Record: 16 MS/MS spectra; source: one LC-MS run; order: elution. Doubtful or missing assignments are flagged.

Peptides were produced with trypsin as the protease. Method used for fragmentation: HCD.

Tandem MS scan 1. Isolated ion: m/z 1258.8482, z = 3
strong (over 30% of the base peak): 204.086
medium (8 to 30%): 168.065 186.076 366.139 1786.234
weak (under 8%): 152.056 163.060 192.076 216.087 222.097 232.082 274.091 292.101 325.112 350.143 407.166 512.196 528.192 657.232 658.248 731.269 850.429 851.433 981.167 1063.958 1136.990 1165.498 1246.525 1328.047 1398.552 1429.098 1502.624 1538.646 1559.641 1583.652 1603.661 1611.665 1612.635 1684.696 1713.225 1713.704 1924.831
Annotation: none made
Ranked matches: no confident match

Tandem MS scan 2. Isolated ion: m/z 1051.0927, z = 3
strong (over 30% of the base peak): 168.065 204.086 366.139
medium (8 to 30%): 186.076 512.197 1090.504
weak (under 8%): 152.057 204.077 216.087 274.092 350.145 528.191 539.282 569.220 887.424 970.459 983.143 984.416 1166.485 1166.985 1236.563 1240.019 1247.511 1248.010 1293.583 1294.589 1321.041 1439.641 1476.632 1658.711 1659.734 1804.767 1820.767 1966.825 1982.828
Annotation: none made
Ranked matches: none found

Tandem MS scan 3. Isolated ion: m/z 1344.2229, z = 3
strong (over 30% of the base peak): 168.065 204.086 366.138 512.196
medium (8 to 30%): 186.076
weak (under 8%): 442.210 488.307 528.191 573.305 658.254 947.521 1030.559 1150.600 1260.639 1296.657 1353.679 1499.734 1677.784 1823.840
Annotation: {"oxonium HexNAc": 204.086, "oxonium HexHexNAc": 366.138, "oxonium HexNAc-2H2O": 168.065, "oxonium HexHexNAcFuc": 512.196, "oxonium HexNAc-H2O": 186.076, "Y1": 1150.600, "Y1+Fuc": 1296.657, "Y0": 947.521, "oxonium Hex2HexNAc": 528.191, "Y2+Fuc": 1499.734, "Y4": 1677.784, "Y2": 1353.679, "b5": 573.305, "b4-H2O": 442.210, "y4": 488.307}
Ranked matches: {"NMTLLVEK plus an N-glycan near 3082 Da; its composition is open, taking the precursor as the M+1 isotope peak": 0.90}

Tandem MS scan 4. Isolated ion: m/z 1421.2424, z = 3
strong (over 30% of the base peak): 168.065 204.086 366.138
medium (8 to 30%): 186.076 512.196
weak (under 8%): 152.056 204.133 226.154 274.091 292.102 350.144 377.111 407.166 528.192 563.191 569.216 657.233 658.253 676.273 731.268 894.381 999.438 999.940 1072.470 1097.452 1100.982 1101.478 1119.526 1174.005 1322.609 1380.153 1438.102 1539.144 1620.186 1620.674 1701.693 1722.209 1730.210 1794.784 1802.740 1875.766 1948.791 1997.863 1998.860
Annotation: {"oxonium HexNAc": 204.086, "oxonium HexHexNAc": 366.138, "oxonium HexNAc-2H2O": 168.065, "oxonium HexNAc-H2O": 186.076, "oxonium HexHexNAcFuc": 512.196, "oxonium NeuAc-H2O": 274.091, "Y1 iso1": 1998.860, "Y2²⁺ iso1": 1101.478, "Y1²⁺ iso1": 999.940, "Y1": 1997.863, "internal-PK": 226.154, "oxonium Hex2HexNAc": 528.192, "Y2+Fuc²⁺": 1174.005, "Y0": 1794.784, "Y2²⁺": 1100.982, "y8": 894.381, "Y1²⁺": 999.438, "b3": 377.111, "b5": 676.273, "Y1+Fuc²⁺": 1072.470, "oxonium HexHexNAcNeuAc": 657.233, "oxonium NeuAc": 292.102, "b4": 563.191, "y10": 1119.526}
Ranked matches: {"TC[Carbamidomethyl]DWLPKPN[Glycan:HexNAc6Hex5Fuc1NeuAc1]MSASC[Carbamidomethyl]K via the M+1 peak": 0.90}
Chemical formula: C170H274N28O91S3 | Theoretical neutral mass: 4259.6836 Da | Matched intensity: 86% | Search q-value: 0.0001

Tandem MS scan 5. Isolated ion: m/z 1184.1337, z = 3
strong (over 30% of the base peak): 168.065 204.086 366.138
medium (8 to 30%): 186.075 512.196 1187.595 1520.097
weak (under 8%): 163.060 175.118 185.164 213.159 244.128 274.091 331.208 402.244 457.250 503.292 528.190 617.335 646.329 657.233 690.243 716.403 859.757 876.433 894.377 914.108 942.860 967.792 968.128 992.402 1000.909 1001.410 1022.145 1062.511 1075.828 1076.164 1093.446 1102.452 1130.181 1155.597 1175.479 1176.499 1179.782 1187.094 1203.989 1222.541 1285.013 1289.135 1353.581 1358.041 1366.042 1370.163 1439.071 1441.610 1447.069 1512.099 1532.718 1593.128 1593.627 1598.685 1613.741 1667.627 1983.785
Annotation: {"oxonium HexNAc": 204.086, "oxonium HexHexNAc": 366.138, "oxonium HexNAc-2H2O": 168.065, "oxonium HexNAc-H2O": 186.075, "oxonium HexHexNAcFuc": 512.196, "Y5²⁺": 1447.069, "oxonium Hex2HexNAc": 528.190, "Y1²⁺": 1102.452, "Y4²⁺": 1366.042, "y1": 175.118, "y6": 617.335, "y10": 1222.541, "y8": 876.433, "y9": 1062.511, "y3": 331.208, "Y0²⁺ iso1": 1001.410, "Y1+Fuc²⁺": 1175.479, "Y2²⁺": 1203.989, "y5": 503.292, "y7": 716.403, "Y0²⁺": 1000.909, "y11": 1353.581, "y4": 402.244, "y14": 1598.685, "Y3²⁺": 1285.013}
Ranked matches: {"QC[Carbamidomethyl]NGTSMC[Carbamidomethyl]WC[Carbamidomethyl]VNTAGVR carrying about 1550 Da of N-glycan of unsettled composition": 0.90}

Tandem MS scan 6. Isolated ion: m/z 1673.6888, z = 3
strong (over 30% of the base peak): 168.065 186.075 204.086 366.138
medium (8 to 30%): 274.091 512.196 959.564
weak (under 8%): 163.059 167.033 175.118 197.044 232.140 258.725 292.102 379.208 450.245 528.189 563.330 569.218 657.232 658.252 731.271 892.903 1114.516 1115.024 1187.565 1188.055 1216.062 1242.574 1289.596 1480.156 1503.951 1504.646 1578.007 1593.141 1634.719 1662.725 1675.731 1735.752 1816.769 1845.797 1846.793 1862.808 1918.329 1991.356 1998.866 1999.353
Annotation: {"oxonium HexNAc": 204.086, "oxonium HexHexNAc": 366.138, "oxonium HexNAc-2H2O": 168.065, "oxonium HexNAc-H2O": 186.075, "y9": 959.564, "oxonium HexHexNAcFuc": 512.196, "oxonium NeuAc-H2O": 274.091, "oxonium NeuAc": 292.102, "oxonium Hex2HexNAc": 528.189, "Y1²⁺ iso1": 1115.024, "oxonium HexHexNAcNeuAc": 657.232, "y4": 450.245, "Y2²⁺": 1216.062, "Y1²⁺": 1114.516, "Y1+Fuc²⁺": 1187.565, "y5": 563.330, "y1": 175.118, "y3": 379.208, "y2": 232.140}
Ranked matches: {"SSC[Carbamidomethyl]GKEN[Glycan:HexNAc7Hex7Fuc1NeuAc1]TSDPSLVIAFGR via the M+1 peak": 0.90}
Chemical formula: C199H325N33O113S | Theoretical neutral mass: 5017.0420 Da | Matched intensity: 88% | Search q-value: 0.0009

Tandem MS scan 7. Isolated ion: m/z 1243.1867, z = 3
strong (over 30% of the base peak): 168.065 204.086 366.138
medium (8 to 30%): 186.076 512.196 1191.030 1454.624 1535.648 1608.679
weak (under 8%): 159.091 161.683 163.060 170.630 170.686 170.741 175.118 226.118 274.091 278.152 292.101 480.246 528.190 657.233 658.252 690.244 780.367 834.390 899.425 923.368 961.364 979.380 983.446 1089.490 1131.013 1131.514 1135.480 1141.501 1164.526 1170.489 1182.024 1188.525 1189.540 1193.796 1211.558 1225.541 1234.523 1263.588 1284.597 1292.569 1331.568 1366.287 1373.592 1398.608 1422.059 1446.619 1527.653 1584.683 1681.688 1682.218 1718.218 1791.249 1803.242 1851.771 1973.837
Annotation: {"oxonium HexNAc": 204.086, "oxonium HexHexNAc": 366.138, "oxonium HexNAc-2H2O": 168.065, "Y5²⁺": 1535.648, "oxonium HexNAc-H2O": 186.076, "Y1²⁺": 1191.030, "oxonium HexHexNAcFuc": 512.196, "Y4²⁺": 1454.624, "Y3²⁺": 1373.592, "oxonium Hex2HexNAc": 528.190, "Y2²⁺": 1292.569, "Y0²⁺": 1089.490, "b12": 1398.608, "b8": 923.368, "b2-H2O": 226.118, "b13": 1584.683, "y2": 278.152, "y4": 480.246, "y6": 780.367, "W immonium": 159.091}
Ranked matches: {"KDYGSQEDFTQVWNTTMK with an N-glycan of about 1550 Da, composition not settled": 0.90}

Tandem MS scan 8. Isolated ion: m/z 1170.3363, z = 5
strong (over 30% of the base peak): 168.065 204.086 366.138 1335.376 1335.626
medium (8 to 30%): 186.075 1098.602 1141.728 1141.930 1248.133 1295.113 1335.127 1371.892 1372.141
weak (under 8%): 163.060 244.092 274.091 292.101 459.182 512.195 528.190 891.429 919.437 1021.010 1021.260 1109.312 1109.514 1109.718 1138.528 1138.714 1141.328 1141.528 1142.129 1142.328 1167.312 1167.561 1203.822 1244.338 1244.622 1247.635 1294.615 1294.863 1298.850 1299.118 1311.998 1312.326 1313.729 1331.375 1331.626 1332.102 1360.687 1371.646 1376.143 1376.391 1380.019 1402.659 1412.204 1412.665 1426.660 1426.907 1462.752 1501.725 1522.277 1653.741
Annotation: none made
Ranked matches: unknown

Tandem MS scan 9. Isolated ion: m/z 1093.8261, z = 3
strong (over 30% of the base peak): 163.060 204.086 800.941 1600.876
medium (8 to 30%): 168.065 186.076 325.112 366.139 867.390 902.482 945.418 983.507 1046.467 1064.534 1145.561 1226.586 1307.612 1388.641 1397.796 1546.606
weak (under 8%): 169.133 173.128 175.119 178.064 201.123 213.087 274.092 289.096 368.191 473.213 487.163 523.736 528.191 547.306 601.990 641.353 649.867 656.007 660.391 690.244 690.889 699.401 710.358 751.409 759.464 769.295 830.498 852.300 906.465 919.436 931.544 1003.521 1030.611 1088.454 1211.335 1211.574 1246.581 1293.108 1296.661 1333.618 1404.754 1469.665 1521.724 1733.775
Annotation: {"Y1²⁺": 800.941, "oxonium HexNAc": 204.086, "Y1": 1600.876, "Y3²⁺": 983.507, "Y2²⁺": 902.482, "oxonium HexNAc-2H2O": 168.065, "oxonium HexHexNAc": 366.139, "Y4²⁺": 1064.534, "oxonium HexNAc-H2O": 186.076, "Y5²⁺": 1145.561, "Y0": 1397.796, "y9": 931.544, "oxonium Hex2HexNAc": 528.191, "Y3³⁺": 656.007, "y6": 660.391, "Y0²⁺": 699.401, "y5": 547.306, "Y2³⁺": 601.990, "oxonium NeuAc-H2O": 274.092, "y7": 759.464, "y8": 830.498, "y13-NH3²⁺": 641.353, "a2": 169.133, "b4": 368.191, "internal-VT-CO": 173.128, "internal-VT": 201.123, "y13²⁺": 649.867, "y10": 1030.611}
Ranked matches: {"VPGNVTAVLGETLK carrying about 1882 Da of N-glycan of unsettled composition": 0.90}

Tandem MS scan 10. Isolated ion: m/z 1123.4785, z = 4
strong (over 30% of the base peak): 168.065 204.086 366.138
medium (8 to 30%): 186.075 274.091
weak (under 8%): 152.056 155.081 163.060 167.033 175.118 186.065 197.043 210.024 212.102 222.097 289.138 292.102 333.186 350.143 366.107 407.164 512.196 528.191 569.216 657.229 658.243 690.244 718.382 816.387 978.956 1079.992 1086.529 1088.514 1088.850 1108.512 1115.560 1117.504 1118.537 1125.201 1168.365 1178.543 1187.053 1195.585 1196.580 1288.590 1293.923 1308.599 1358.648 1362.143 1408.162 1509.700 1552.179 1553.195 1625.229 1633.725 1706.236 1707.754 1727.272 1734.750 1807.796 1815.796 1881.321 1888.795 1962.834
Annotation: {"oxonium HexNAc": 204.086, "oxonium HexHexNAc": 366.138, "oxonium HexNAc-2H2O": 168.065, "oxonium HexNAc-H2O": 186.075, "oxonium HexHexNAcFuc": 512.196, "oxonium Hex2HexNAc": 528.191, "Y1²⁺": 1187.053, "y1": 175.118, "y7": 718.382, "Y2²⁺": 1288.590, "y11 iso1": 1196.580, "y11": 1195.585, "y12": 1358.648, "internal-PN": 212.102, "y3": 333.186}
Ranked matches: {"ITPNNNGTYAC[Carbamidomethyl]FVSNLATGR carrying about 2321 Da of N-glycan of unsettled composition": 0.90}

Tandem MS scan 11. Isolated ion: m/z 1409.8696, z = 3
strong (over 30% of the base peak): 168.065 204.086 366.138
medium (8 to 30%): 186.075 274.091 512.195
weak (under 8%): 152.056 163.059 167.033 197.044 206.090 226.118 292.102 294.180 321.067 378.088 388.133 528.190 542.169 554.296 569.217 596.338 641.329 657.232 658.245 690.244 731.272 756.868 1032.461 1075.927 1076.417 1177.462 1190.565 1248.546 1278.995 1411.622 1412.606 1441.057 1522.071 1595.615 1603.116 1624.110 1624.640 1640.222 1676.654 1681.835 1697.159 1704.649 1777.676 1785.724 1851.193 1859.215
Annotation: {"oxonium HexNAc": 204.086, "oxonium HexHexNAc": 366.138, "oxonium HexNAc-2H2O": 168.065, "oxonium HexNAc-H2O": 186.075, "oxonium HexHexNAcFuc": 512.195, "oxonium Hex2HexNAc": 528.190, "Y1²⁺": 1177.462, "y11": 1411.622, "y4": 554.296, "Y4²⁺": 1441.057, "y5": 641.329, "Y5²⁺": 1522.071, "Y2²⁺": 1278.995, "y8": 1032.461, "y10": 1248.546, "b3": 378.088, "Y0²⁺": 1075.927, "y2": 294.180, "b2": 321.067}
Ranked matches: {"C[Carbamidomethyl]C[Carbamidomethyl]GFTNYTDFEDSPYFK plus an N-glycan near 2077 Da; its composition is open": 0.90}

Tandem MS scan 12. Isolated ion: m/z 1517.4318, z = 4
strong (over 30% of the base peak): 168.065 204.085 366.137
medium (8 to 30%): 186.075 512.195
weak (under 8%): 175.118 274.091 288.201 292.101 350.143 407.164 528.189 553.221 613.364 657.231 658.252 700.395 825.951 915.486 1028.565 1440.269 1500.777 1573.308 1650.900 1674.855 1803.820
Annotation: {"oxonium HexNAc": 204.085, "oxonium HexHexNAc": 366.137, "oxonium HexNAc-2H2O": 168.065, "oxonium HexNAc-H2O": 186.075, "oxonium HexHexNAcFuc": 512.195, "Y1+Fuc²⁺": 1573.308, "oxonium NeuAc-H2O": 274.091, "y15": 1650.900, "y15²⁺": 825.951, "Y2+Fuc²⁺": 1674.855, "oxonium HexHexNAcNeuAc": 657.231, "oxonium Hex2HexNAc": 528.189, "y1": 175.118, "y2": 288.201, "y9": 1028.565, "y5": 613.364, "y8": 915.486, "y6": 700.395, "oxonium NeuAc": 292.101}
Ranked matches: {"RSNYTPITNVPPEVTVLTNSPVELR plus an N-glycan near 3268 Da; its composition is open, taking the precursor as the M+2 isotope peak": 0.90}

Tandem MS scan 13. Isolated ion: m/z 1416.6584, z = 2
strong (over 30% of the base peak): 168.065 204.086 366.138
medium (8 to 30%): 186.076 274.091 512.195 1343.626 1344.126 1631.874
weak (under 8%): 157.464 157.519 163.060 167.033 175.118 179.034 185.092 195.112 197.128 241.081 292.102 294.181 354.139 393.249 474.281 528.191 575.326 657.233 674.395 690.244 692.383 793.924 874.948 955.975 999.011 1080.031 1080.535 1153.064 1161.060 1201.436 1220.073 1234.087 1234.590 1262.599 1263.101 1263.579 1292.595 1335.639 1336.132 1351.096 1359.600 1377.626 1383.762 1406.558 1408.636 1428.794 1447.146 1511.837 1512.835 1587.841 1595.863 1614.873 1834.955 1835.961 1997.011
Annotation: {"oxonium HexNAc": 204.086, "oxonium HexHexNAc": 366.138, "oxonium HexNAc-2H2O": 168.065, "oxonium HexNAc-H2O": 186.076, "Y1": 1631.874, "oxonium HexHexNAcFuc": 512.195, "Y2 iso1": 1835.961, "Y5²⁺": 1161.060, "Y4²⁺ iso1": 1080.535, "oxonium Hex2HexNAc": 528.191, "Y4²⁺": 1080.031, "Y2": 1834.955, "y1": 175.118, "Y3": 1997.011, "Y0": 1428.794, "internal-PPV": 294.181, "internal-PPVV": 393.249, "y3": 474.281, "Y3²⁺": 999.011, "y4": 575.326, "internal-PP": 195.112, "y5": 674.395, "internal-PV": 197.128}
Ranked matches: {"FTPPVVNVTWLR, glycosylated (about 1404 Da of glycan, composition uncertain)": 0.90}

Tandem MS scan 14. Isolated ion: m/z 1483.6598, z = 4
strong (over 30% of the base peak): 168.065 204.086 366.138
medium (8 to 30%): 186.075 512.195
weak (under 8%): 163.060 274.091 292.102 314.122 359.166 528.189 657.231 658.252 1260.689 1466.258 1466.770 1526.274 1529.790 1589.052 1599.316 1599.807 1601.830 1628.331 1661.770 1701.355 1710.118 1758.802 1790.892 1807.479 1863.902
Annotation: none made
Ranked matches: unknown

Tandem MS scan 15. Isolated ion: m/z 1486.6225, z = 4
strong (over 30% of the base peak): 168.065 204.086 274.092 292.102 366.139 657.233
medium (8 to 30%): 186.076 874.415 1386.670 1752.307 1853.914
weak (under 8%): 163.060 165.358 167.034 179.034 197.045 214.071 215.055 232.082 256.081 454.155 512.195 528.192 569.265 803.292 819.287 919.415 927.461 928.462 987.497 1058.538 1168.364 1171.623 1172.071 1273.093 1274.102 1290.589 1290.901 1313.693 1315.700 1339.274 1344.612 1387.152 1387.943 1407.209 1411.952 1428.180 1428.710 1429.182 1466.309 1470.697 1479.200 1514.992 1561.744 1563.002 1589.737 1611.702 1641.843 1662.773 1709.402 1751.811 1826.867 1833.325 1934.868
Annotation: {"oxonium HexNAc": 204.086, "oxonium HexHexNAc": 366.139, "oxonium NeuAc-H2O": 274.092, "oxonium HexNAc-2H2O": 168.065, "oxonium HexHexNAcNeuAc": 657.233, "oxonium NeuAc": 292.102, "oxonium HexNAc-H2O": 186.076, "y8": 874.415, "y18": 1853.914, "Y0²⁺": 1386.670, "Y4²⁺ iso1": 1752.307, "y13": 1313.693, "oxonium HexHexNAcFuc": 512.195, "y14": 1428.710, "y23²⁺": 1172.071, "oxonium Hex2HexNAc": 528.192, "y9": 987.497, "Y4²⁺": 1751.811, "y11": 1171.623, "y5": 569.265, "y10": 1058.538, "b9": 919.415, "y18²⁺": 927.461, "Y2²⁺": 1589.737, "b13": 1344.612, "y16": 1641.843, "y25²⁺": 1273.093, "Y2+Fuc²⁺": 1662.773, "b26-H2O²⁺": 1290.589}
Ranked matches: {"N[Glycan:HexNAc5Hex7Fuc1NeuAc3]ISDGFDGIPDNVDAALALPAHSYSGR via the M+2 peak": 0.90}
Chemical formula: C241H378N42O130 | Theoretical neutral mass: 5940.4259 Da | Matched intensity: 82% | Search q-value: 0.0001

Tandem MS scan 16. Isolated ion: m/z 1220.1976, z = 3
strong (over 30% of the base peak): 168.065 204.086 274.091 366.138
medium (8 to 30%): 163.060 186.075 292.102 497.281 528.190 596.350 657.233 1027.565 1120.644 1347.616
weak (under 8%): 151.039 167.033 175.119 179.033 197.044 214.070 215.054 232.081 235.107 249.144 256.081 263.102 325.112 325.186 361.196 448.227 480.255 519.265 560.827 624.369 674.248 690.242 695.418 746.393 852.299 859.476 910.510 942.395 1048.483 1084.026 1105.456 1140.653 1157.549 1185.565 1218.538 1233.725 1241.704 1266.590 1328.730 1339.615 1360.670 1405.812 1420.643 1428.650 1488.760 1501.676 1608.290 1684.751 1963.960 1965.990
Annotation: {"oxonium HexNAc": 204.086, "oxonium HexHexNAc": 366.138, "oxonium HexNAc-2H2O": 168.065, "oxonium NeuAc-H2O": 274.091, "y9": 1027.565, "oxonium HexNAc-H2O": 186.075, "oxonium HexHexNAcNeuAc": 657.233, "oxonium Hex2HexNAc": 528.190, "oxonium NeuAc": 292.102, "Y4²⁺": 1347.616, "Y5²⁺": 1428.650, "Y1²⁺": 1084.026, "y1": 175.119, "y10": 1140.653, "Y0": 1963.960, "Y3²⁺": 1266.590, "y6": 746.393, "Y2²⁺": 1185.565, "y3": 448.227, "y12": 1328.730, "y13": 1488.760, "y11": 1241.704, "y7": 859.476, "y4": 519.265, "y2": 361.196, "b2": 263.102, "a2": 235.107}
Ranked matches: {"DFVN[Glycan:HexNAc3Hex4Fuc1NeuAc1]C[Carbamidomethyl]STLPALNLASWR": 0.90}
Chemical formula: C152H240N28O73S | Theoretical neutral mass: 3657.5649 Da | Matched intensity: 72% | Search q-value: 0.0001